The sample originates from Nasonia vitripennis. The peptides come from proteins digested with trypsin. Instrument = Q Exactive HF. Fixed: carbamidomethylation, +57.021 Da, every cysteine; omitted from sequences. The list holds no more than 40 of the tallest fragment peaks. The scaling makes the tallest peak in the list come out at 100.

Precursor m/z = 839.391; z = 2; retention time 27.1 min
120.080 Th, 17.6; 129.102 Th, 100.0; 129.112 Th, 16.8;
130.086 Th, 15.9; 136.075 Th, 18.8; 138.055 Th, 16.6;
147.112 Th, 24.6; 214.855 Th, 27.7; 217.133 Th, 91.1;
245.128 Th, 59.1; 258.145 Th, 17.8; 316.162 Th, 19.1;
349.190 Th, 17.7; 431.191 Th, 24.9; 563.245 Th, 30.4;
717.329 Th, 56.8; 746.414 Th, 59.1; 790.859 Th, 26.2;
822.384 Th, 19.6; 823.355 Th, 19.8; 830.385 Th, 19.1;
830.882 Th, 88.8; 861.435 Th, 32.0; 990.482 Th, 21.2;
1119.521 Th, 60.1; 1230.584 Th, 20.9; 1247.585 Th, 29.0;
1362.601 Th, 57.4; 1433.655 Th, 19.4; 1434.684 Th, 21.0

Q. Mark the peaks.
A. 147.11 = y1, 746.41 = y6, 861.44 = y7, 990.48 = y8, 1119.52 = y9, 1247.59 = y10, 1362.60 = y11, 1433.66 = y12, 717.33 = y12^2, 790.86 = y13^2, 245.13 = b2, 316.16 = b3, 431.19 = b4, 129.10 = y1-18, 130.09 = y1-17, 217.13 = a2, 830.39 = prec-18^2, 830.88 = prec-17^2, 120.08 = imm. F, 129.11 = imm. R

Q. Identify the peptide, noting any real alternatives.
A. PFADQEEDSEIRNK (confident, 99%)

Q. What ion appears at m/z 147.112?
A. m/z 147.112, ion y1, the last residue (K), charge 1+.

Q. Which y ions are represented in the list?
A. y1, y6, y7, y8, y9, y10, y11, y12 and y13.

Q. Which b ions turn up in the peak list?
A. b2, b3 and b4.